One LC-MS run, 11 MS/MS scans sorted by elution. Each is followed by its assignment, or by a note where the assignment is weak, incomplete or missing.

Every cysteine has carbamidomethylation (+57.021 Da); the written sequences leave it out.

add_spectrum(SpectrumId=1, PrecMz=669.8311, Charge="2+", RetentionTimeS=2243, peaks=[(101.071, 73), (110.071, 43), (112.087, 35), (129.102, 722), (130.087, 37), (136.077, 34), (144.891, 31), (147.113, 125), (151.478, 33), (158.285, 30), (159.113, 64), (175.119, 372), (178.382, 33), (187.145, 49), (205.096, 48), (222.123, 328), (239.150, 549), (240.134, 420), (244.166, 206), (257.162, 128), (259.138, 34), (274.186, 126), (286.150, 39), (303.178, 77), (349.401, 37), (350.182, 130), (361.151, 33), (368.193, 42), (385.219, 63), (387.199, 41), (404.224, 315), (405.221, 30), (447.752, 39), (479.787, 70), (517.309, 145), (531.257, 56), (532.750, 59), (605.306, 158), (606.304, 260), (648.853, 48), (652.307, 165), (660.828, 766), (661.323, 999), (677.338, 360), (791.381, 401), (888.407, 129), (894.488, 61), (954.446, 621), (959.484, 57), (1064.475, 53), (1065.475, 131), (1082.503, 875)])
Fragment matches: y1 +R = 175.12; y2 +Q = 303.18; y3 +T = 404.22; y4 +L = 517.31; y5 +C = 677.34; y6 +N = 791.38; y7 +Y = 954.45; y8 +Q = 1082.50; b2 +QK = 257.16; b3 +Q = 385.22; y2-NH3 = 286.15; y3-NH3 = 387.20; y8-NH3 = 1065.48; y8-H2O^2+ = 532.75; b2-H2O = 239.15; b2-NH3 = 240.13; b3-NH3 = 368.19; b4-NH3 = 531.26; a1 = 101.07; prec-H2O^2+ = 660.83; prec-NH3^2+ = 661.32; imm R-NH3 = 112.09; imm Y = 136.08
Ranked matches:
#1 QKQYNCLTQR 99%

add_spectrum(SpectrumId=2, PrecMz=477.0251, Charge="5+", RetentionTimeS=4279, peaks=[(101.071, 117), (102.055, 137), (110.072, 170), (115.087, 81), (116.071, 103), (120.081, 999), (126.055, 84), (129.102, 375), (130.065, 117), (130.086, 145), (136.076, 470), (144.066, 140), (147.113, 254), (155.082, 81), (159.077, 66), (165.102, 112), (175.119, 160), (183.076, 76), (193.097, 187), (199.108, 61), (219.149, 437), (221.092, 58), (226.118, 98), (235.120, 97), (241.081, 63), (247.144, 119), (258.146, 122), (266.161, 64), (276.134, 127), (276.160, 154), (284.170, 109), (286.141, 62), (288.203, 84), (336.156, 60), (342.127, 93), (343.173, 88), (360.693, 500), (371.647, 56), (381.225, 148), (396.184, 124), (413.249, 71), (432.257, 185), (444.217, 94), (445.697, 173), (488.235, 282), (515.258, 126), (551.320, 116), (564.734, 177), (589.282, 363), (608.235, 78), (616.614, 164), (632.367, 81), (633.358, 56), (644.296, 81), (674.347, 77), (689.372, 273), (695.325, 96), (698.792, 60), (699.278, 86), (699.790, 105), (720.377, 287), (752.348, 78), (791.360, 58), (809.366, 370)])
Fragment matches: y1 +K = 147.11; y2 +H = 284.17; y3 +P = 381.23; y6 +PQN = 720.38; y6^2+ = 360.69; y16^3+ = 616.61; b2 +VF = 247.14; y1-H2O = 129.10; y1-NH3 = 130.09; y2-H2O = 266.16; b5-H2O = 515.26; a2 = 219.15; PED internal = 342.13; imm Q = 101.07; imm E = 102.06; imm H = 110.07; imm F = 120.08; imm Y = 136.08
Ranked matches:
#1 VFQASPEDHEKYGGDPQNPHK picked at isotope +1 90%

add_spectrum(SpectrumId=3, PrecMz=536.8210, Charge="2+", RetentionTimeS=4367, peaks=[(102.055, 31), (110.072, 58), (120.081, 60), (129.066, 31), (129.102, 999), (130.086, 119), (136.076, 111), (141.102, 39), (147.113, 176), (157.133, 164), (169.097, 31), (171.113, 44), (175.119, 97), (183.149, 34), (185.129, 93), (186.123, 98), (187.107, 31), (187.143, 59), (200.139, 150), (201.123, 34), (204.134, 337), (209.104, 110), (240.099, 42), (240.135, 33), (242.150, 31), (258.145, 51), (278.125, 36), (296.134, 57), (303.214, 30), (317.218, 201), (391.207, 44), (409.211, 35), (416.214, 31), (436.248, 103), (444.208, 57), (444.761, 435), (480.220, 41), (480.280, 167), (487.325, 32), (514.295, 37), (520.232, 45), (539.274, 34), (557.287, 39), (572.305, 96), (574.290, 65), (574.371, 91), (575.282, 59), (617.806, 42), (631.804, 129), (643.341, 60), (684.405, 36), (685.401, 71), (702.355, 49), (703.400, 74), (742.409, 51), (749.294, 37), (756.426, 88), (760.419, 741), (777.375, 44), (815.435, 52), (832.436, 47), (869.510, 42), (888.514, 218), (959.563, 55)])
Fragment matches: y1 +K = 147.11; y2 +G = 204.13; y3 +L = 317.22; y5 +GI = 487.33; y7 +ES = 703.40; y8 +G = 760.42; y9 +K = 888.51; y9^2+ = 444.76; y10^2+ +A = 480.28; b2 +LA = 185.13; b7 = 643.34; b8 +I = 756.43; b9 +L = 869.51; y1-H2O = 129.10; y1-NH3 = 130.09; y2-H2O = 186.12; y2-NH3 = 187.11; y8-H2O = 742.41; y9-NH3^2+ = 436.25; a2 = 157.13; GI internal = 171.11; AK internal = 200.14; SGI-H2O internal = 240.14; SGI internal = 258.15; imm E = 102.06
Ranked matches:
#1 LAKGESGILGK 99%

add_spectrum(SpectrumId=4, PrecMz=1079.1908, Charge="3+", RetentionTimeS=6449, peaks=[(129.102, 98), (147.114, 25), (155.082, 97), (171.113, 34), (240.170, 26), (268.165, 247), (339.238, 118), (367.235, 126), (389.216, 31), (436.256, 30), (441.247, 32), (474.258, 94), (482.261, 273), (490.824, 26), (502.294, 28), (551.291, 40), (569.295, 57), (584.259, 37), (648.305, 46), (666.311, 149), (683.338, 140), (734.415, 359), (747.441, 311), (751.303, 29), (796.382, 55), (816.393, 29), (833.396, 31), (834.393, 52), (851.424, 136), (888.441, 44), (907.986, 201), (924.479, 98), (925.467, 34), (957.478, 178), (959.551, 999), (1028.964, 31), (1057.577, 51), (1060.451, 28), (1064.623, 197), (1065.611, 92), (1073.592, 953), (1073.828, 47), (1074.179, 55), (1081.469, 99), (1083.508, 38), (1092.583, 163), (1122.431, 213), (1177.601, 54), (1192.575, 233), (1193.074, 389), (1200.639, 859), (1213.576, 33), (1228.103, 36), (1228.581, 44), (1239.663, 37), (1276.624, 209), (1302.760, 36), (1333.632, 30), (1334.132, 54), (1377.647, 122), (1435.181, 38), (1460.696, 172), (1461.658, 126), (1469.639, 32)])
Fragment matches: y1 +K = 147.11; y4 +PET = 474.26; y9 = 1122.43; y12 +PLK = 1460.70; y20^2+ = 1192.58; y21^2+ +A = 1228.10; y22^2+ +P = 1276.62; y23^2+ +N = 1333.63; b2 +PG = 155.08; b3 +L = 268.17; b4 +V = 367.24; b5 +D = 482.26; b6 +S = 569.30; b7 +N = 683.34; b9 +PA = 851.42; y1-H2O = 129.10; b6-H2O = 551.29; b7-NH3 = 666.31; b9-NH3 = 834.39; a3 = 240.17; a4 = 339.24; y20^2+ isotope = 1193.07; y23^2+ isotope = 1334.13
Ranked matches:
#1 PGLVDSNPAPPESQEKKPLKPCCACPETK picked at isotope +1 60%
#2 PGLVDSNPAPPESQ(deam)EKKPLKPCCACPETK 25%

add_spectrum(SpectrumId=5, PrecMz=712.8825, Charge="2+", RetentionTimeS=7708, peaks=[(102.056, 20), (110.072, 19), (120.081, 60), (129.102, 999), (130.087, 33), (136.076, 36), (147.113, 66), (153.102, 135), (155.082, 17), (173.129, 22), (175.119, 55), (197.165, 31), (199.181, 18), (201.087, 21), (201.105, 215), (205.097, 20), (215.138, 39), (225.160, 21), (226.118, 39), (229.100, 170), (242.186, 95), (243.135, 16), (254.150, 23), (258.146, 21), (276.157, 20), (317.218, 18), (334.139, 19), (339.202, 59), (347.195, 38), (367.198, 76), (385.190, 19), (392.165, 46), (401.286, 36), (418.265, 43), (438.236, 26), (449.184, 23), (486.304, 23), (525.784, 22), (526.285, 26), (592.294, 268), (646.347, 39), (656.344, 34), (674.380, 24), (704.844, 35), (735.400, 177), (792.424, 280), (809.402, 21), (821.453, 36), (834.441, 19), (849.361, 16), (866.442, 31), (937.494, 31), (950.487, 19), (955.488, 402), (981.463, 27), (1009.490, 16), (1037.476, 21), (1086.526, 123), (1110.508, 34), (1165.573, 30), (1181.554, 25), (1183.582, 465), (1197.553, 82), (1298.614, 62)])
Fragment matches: y1 +K = 147.11; y3 +GL = 317.22; y4 +T = 418.27; y7 +PGY = 735.40; y8 +G = 792.42; y9 +Y = 955.49; y10 +M = 1086.53; y11 +P = 1183.58; y11^2+ = 592.29; y12^2+ +K = 656.34; b2 +LK = 242.19; b11 = 1165.57; y1-H2O = 129.10; y1-NH3 = 130.09; b2-NH3 = 225.16; GP internal = 155.08; PM-CO internal = 201.11; PM internal = 229.10; PMY internal = 392.17; PMYG internal = 449.18; imm Y = 136.08
Ranked matches:
#1 LKPMYGPGYTGLK 99%

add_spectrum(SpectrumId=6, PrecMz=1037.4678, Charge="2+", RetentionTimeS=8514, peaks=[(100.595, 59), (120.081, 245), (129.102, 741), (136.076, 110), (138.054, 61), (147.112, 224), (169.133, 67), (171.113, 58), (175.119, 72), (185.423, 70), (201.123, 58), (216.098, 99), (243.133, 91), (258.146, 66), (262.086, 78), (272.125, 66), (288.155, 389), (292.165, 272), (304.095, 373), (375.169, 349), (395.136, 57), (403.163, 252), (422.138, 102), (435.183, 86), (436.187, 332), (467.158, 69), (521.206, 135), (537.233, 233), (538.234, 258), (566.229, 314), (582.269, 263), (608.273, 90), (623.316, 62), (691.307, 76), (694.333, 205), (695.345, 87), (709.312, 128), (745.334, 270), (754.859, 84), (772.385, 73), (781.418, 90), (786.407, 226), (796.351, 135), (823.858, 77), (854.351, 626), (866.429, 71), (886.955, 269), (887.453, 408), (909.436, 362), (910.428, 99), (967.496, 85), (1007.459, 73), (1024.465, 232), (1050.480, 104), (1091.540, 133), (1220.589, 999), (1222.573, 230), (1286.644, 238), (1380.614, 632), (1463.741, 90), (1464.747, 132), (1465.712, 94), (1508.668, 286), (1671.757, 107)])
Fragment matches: y1 +K = 147.11; y3 +CE = 436.19; y4 +T = 537.23; y5 +A = 608.27; y6 +T = 709.31; y7 +S = 796.35; y8 +L = 909.44; y9 +D = 1024.47; y11 +PV = 1220.59; y12 +C = 1380.61; y13^2+ +K = 754.86; y14 +Y = 1671.76; b3 +MGD = 304.10; b4 +V = 403.16; b5 +Y = 566.23; b6 +K = 694.33; b7 +C = 854.35; b9 +PV = 1050.48; y1-H2O = 129.10; y2-H2O = 258.15; y6-H2O = 691.31; a4 = 375.17; a5 = 538.23; LS internal = 201.12; TC internal = 262.09; GDV internal = 272.13; YK internal = 292.17; imm Y = 136.08
Ranked matches:
#1 MGDVYKCPVDLSTATCEK 99%

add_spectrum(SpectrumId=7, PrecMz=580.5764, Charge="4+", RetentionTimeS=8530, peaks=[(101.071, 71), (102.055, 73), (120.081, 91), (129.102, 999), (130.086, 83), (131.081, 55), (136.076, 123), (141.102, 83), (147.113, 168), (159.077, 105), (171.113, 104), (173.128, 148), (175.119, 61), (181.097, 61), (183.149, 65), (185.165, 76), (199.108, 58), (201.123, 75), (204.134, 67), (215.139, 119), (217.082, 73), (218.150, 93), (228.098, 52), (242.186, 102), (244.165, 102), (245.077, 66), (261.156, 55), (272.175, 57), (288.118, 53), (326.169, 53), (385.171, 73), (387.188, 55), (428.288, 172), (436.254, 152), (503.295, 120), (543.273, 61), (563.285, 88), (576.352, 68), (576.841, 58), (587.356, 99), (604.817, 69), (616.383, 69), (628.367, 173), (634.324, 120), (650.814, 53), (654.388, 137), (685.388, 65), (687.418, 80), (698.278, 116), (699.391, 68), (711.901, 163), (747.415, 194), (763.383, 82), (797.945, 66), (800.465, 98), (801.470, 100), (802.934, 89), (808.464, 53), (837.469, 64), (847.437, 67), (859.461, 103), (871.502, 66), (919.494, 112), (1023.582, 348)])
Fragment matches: y1 +K = 147.11; y2 +A = 218.15; y6 = 685.39; y9 +PLQ = 1023.58; y12^2+ +GVK = 654.39; y13^2+ +N(deam) = 711.90; y14^2+ +A = 747.42; y15^2+ +T = 797.95; b2 +LK = 242.19; b4 +VS = 428.29; b6 +AE = 628.37; y1-H2O = 129.10; y1-NH3 = 130.09; y2-NH3 = 201.12; y9-H2O^2+ = 503.30; y16-H2O^2+ = 837.47; b8-H2O = 808.46; SAE internal = 288.12; SAEP internal = 385.17; VSAE internal = 387.19; imm Q = 101.07; imm E = 102.06
Ranked matches:
#1 LKVSAEPTAN(deam)GVKPLQEQPLAK 99%

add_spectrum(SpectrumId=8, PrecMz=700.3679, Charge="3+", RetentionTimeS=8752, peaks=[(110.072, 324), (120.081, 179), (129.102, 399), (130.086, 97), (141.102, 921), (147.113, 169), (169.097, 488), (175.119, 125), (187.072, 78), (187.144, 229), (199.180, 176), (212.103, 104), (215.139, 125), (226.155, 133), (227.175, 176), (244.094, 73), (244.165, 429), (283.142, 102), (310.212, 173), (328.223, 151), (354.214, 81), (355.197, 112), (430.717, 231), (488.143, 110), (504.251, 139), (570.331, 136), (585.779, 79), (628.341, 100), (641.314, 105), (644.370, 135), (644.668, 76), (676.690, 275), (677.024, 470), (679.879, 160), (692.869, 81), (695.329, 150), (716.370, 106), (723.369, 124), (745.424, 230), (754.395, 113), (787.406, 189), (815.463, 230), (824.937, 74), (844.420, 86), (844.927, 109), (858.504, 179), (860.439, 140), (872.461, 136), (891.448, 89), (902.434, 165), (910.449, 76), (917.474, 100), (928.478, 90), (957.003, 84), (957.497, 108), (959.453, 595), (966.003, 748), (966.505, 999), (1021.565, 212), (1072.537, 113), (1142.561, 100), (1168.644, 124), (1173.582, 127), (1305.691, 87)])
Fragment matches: y1 +K = 147.11; y2 +P = 244.17; y6 = 644.37; y7 +T = 745.42; y8 +L = 858.50; y9 +Y = 1021.57; y10 +F = 1168.64; y11 +H = 1305.69; y14^2+ +TLE = 824.94; y16^2+ +NA = 917.47; y17^2+ +P = 966.00; y18^3+ +P = 676.69; b2 +AP = 169.10; b17^2+ = 928.48; y1-H2O = 129.10; y1-NH3 = 130.09; y2-H2O = 226.16; y3-H2O = 354.21; y3-NH3 = 355.20; y17-H2O^2+ = 957.00; y17-NH3^2+ = 957.50; a2 = 141.10; PNA internal = 283.14; imm H = 110.07; imm F = 120.08; y18^3+ isotope = 677.02; y17^2+ isotope = 966.51
Ranked matches:
#1 APPNATLEHFYLTSGKQPK 99%

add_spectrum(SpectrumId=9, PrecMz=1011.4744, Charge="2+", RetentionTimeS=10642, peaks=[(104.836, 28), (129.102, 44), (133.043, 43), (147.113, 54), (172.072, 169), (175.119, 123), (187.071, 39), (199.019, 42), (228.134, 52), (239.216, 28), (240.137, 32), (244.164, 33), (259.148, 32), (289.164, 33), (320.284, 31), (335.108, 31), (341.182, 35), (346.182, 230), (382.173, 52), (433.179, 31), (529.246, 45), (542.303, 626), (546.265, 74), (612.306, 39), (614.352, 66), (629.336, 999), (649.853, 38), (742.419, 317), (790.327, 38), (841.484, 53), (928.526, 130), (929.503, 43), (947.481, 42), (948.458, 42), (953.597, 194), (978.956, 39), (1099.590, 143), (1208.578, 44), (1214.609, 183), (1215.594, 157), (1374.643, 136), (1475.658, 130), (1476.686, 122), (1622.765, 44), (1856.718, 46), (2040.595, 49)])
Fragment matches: y1 +R = 175.12; y2 +N = 289.16; y3 +G = 346.18; y5 +PV = 542.30; y6 +S = 629.34; y7 +I = 742.42; y8 +V = 841.48; y9 +S = 928.53; y11 +GN = 1099.59; y12 +D = 1214.61; y13 +C = 1374.64; y15 +FT = 1622.77; b2 +GN = 172.07; b5 +LNF = 546.27; y6-NH3 = 612.31; b4-NH3 = 382.17; b5-NH3 = 529.25; b7-NH3 = 790.33; NL internal = 228.13; SPVG internal = 341.18; imm C(cam) = 133.04
Ranked matches:
#1 GNLNFTCDGNSVISPVGNR picked at isotope +1 90%

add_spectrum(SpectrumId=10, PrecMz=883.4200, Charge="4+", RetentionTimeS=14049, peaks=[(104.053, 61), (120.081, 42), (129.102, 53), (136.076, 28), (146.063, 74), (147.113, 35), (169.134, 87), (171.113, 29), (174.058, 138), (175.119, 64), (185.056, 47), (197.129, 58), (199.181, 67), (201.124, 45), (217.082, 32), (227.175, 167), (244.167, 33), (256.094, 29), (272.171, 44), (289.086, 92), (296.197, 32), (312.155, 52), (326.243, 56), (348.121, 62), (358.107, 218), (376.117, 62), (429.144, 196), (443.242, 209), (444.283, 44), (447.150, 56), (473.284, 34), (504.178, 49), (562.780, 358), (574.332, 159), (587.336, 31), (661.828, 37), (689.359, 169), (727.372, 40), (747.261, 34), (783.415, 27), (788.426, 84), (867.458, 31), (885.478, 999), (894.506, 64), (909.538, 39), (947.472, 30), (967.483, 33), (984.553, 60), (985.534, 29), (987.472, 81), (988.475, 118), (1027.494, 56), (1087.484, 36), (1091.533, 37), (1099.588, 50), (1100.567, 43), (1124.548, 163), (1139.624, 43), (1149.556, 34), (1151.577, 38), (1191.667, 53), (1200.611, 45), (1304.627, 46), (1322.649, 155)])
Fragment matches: y1 +R = 175.12; y5 = 473.28; y6 +T = 574.33; y7 +D = 689.36; y8 +V = 788.43; y9 +P = 885.48; y9^2+ = 443.24; y10 +V = 984.55; y12 +TD = 1200.61; b1 +(ac)-M = 174.06; b2 +D = 289.09; b3 +S = 376.12; b4 +A = 447.15; b5 +G = 504.18; b7 +QD = 747.26; b10 +INL = 1087.48; b3-H2O = 358.11; b4-H2O = 429.14; a1 = 146.06; a3 = 348.12; VP-CO internal = 169.13; GL internal = 171.11; VP internal = 197.13; LL-CO internal = 199.18; LS internal = 201.12; TD internal = 217.08; LL internal = 227.18; VPV internal = 296.20; DVP internal = 312.16; imm M = 104.05
Ranked matches:
#1 (ac)-MDSAGQDINLNSPNKGLLSDSMTDVPVDTGVAAR 90%

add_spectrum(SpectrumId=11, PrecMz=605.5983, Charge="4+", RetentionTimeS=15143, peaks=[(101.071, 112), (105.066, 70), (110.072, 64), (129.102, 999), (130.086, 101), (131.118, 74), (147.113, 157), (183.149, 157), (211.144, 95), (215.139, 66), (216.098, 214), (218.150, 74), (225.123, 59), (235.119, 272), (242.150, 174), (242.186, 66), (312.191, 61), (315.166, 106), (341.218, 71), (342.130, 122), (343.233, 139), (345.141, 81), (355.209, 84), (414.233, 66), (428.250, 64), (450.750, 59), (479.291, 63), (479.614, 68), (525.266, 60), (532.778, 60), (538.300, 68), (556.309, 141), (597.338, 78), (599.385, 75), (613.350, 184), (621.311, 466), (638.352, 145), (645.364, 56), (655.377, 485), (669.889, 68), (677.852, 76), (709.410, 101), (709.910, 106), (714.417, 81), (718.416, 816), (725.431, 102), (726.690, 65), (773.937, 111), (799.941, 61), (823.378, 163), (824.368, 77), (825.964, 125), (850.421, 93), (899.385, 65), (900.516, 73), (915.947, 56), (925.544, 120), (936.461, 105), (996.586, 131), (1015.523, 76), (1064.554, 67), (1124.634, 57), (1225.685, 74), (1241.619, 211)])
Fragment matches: y1 +K = 147.11; y2 +A = 218.15; y3 +H = 355.21; y5 +LE = 597.34; y6 +K = 725.43; y8 +TV = 925.54; y9 +A = 996.59; y10 +Q = 1124.63; y11 +T = 1225.69; y11^2+ = 613.35; y12^2+ +L = 669.89; y13^2+ +P = 718.42; y15^2+ +SQ = 825.96; b2 +LQ = 242.15; b3 +V = 341.22; b5 +TN = 556.31; b6 +V = 655.38; y1-H2O = 129.10; y1-NH3 = 130.09; y13-H2O^2+ = 709.41; y13-NH3^2+ = 709.91; y14-NH3^2+ = 773.94; b2-NH3 = 225.12; b5-H2O = 538.30; b6-NH3 = 638.35; PL-CO internal = 183.15; PL internal = 211.14; LT internal = 215.14; TN internal = 216.10; KL internal = 242.19; PLT internal = 312.19; VTN internal = 315.17; VTNV internal = 414.23; TNVL internal = 428.25; imm Q = 101.07; imm H = 110.07
Ranked matches:
#1 LQVTNVLSQPLTQATVKLEHAK picked at isotope +1 90%

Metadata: Biological source: Homo sapiens. The peptides result from digestion with trypsin. Frag. method: HCD.